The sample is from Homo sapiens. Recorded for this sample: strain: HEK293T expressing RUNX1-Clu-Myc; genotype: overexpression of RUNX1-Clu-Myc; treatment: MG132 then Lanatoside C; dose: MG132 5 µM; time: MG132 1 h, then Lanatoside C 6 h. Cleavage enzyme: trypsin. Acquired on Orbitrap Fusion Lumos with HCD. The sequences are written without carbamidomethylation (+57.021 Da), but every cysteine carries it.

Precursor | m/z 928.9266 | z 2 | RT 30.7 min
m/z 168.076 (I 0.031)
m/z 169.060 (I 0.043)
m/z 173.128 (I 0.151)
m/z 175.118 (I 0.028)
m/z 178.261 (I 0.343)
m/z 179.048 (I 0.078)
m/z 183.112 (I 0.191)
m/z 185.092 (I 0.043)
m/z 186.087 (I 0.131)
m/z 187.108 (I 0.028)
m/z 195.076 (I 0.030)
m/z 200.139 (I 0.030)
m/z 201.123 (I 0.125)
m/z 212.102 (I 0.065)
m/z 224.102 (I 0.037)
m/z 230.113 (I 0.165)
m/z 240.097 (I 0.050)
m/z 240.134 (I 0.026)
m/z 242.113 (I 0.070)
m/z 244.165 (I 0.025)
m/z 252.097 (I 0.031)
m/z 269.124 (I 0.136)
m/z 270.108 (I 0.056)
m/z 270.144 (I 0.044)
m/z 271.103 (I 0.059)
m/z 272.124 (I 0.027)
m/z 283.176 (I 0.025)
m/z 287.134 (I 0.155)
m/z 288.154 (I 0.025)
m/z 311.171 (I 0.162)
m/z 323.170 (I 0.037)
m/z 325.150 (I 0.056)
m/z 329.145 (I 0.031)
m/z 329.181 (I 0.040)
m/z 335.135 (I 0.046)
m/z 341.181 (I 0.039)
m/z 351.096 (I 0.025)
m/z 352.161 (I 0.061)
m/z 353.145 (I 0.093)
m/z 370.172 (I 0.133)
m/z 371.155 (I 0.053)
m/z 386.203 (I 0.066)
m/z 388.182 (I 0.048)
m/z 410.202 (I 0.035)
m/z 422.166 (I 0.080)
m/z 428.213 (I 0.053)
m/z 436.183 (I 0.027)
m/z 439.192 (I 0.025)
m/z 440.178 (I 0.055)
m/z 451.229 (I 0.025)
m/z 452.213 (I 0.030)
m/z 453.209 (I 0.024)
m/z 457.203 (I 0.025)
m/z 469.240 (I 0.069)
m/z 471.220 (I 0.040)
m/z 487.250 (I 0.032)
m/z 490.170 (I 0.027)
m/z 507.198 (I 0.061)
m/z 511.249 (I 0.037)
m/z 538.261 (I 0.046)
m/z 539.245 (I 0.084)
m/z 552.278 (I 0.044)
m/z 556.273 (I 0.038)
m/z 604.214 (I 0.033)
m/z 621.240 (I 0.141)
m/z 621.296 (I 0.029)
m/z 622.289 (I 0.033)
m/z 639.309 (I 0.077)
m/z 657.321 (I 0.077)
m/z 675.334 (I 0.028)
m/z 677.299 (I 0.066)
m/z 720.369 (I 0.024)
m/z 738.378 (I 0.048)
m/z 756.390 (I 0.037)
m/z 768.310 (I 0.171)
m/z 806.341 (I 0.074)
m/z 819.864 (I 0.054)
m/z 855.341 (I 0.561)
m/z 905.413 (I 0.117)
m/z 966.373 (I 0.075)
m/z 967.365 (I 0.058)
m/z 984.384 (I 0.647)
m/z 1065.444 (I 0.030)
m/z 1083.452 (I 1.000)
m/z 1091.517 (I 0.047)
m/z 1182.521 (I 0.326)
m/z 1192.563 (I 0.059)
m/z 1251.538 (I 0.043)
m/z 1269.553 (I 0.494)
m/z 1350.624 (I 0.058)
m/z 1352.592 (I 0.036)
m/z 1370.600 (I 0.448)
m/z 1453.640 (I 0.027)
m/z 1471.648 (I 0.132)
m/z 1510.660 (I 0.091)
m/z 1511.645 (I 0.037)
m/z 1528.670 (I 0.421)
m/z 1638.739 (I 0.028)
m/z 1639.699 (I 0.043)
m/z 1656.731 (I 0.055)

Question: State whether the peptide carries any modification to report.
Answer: Yes, this peptide has deamidation on Q10.

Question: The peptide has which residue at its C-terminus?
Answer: C (cysteine).

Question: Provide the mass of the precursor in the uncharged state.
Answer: 1855.839 Da, from (m/z − 1.00728) × 2.

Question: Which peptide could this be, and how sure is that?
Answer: VTQGTTSVVQ(deam)SFNRGDC (0.99)

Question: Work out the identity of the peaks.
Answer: y1 179.048, y3 351.096, y4 507.198, y5 621.240, y6 768.310, y7 855.341, y8 984.384, y9 1083.452, y10 1182.521, y11 1269.553, y12 1370.600, y13 1471.648, y14 1528.670, y15 1656.731, b2 201.123, b3 329.181, b4 386.203, b5 487.250, b7 675.334, y4-NH3 490.170, y5-NH3 604.214, y8-H2O 966.373, y8-NH3 967.365, y9-H2O 1065.444, y11-H2O 1251.538, y12-H2O 1352.592, y13-H2O 1453.640, y14-H2O 1510.660, y14-NH3 1511.645, y15-NH3 1639.699, y15-H2O++ 819.864, b2-H2O 183.112, b3-H2O 311.171, b5-H2O 469.240, b7-H2O 657.321, b8-H2O 756.390, a2 173.128, internal-QG 186.087, internal-SV 187.108, internal-TQ-H2O 212.102, internal-TQ 230.113, internal-TQG-H2O 269.124, internal-TSV-H2O 270.144, internal-TQG 287.134, internal-TSV 288.154, internal-TQGT 388.182

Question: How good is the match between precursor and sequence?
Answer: Calculated m/z 928.9258 implies an error of +0.9 ppm.

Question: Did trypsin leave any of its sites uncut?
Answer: The number of missed sites is 1: after R14.

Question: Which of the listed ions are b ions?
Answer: b2, b3, b4, b5 and b7.